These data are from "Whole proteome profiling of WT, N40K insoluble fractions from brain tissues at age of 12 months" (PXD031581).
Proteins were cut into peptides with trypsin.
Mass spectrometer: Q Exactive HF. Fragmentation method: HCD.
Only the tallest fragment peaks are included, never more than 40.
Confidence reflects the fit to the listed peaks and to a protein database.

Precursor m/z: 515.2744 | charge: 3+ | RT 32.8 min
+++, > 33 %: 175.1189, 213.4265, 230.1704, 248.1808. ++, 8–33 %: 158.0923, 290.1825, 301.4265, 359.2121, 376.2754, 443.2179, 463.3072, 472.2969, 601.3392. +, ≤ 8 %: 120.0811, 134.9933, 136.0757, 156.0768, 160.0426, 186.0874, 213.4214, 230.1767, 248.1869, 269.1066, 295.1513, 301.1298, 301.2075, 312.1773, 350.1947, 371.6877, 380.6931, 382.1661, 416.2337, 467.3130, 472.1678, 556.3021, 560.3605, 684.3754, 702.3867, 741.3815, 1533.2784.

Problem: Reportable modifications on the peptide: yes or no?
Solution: Yes. Modification(s): a TMT 6/10/11-plex tag on the N-terminus.

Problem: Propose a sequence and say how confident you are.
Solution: (+229.16)-ELETTGQIMHR
Assignment confidence: 99%
Other possibilities: none

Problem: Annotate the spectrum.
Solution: y1-NH3 (158.0923) | y1 (175.1189) | intact tag (230.1704) | y2-NH3 (295.1513) | y2 (312.1773) | b1 (359.2121) | y3 (443.2179) | b2 (472.2969) | y4 (556.3021) | b3 (601.3392) | b4-H2O (684.3754) | b4 (702.3867) | y6 (741.3815)

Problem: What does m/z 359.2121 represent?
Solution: The ion at m/z 359.2121 is b1, corresponding to the first residue (E), charge 1+.

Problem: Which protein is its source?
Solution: Nipped-B-like protein (Nipbl, Q6KCD5), residues 1703 to 1713.

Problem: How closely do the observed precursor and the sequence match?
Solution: Since the calculated m/z is 515.2748, the error works out to -0.9 ppm.

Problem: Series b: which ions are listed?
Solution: b1, b2, b3 and b4.